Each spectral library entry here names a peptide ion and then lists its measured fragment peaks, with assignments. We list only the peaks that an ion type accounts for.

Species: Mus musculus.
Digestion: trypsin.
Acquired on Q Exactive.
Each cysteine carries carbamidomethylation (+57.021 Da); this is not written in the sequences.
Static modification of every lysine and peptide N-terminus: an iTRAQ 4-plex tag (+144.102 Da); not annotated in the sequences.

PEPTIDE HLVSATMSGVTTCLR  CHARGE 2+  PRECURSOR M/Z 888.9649
110.071 20 Imm-H
112.087 7 Imm-R-NH3
133.043 13 Imm-C(cam)
145.109 73 intact tag
158.092 19 y1-NH3
175.119 96 y1
240.133 7 int VSA-H2O
242.113 8 int SAT-H2O
246.127 16 int CL-CO
254.172 26 a1
258.145 7 int VSA
260.123 7 int SAT
262.085 13 int TC
271.176 13 y2-NH3
274.121 10 int CL
282.168 100 b1
288.203 17 y2
345.177 8 int SGVT
359.192 6 int VSAT
367.258 8 a2
395.252 85 b2
431.207 29 y3-NH3
448.233 14 y3
466.327 10 a3
476.217 10 int TTCL
494.321 40 b3
532.254 12 y4-NH3
549.282 14 y4
563.342 29 b4-H2O
581.352 11 b4
634.381 11 b5-H2O
650.334 18 y5
652.389 8 b5
735.427 14 b6-H2O
749.397 10 y6
806.419 20 y7
893.452 33 y8
1024.489 22 y9
1125.538 39 y10
1196.574 33 y11
1265.603 13 y12-H2O
1283.608 95 y12
1364.669 6 y13-H2O
1365.668 8 y13-H2O+i
1382.677 60 y13
1477.753 10 y14-H2O
1495.760 48 y14
Estimated confidence: 99%

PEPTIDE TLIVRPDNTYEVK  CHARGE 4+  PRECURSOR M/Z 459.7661
102.055 6 Imm-E
136.076 100 Imm-Y
145.108 14 intact tag
213.087 2 int PD
218.163 6 a1
237.124 3 int TY-CO
246.157 11 b1
265.119 2 int TY
291.215 90 y1
327.129 2 int PDN
359.241 13 b2
364.251 5 b5(2+)
390.284 50 y2
444.331 3 a3
468.257 2 int VRPD
470.291 54 b7(2+)
472.326 10 b3
501.316 31 y3-H2O
518.800 2 b8-NH3(2+)
519.327 26 y3
527.313 34 b8(2+)
568.835 11 b9-H2O(2+)
571.394 3 b4
577.837 15 b9(2+)
682.391 3 y4
710.470 4 b5-NH3
939.575 2 b7
1053.620 4 b8
Estimated confidence: 99%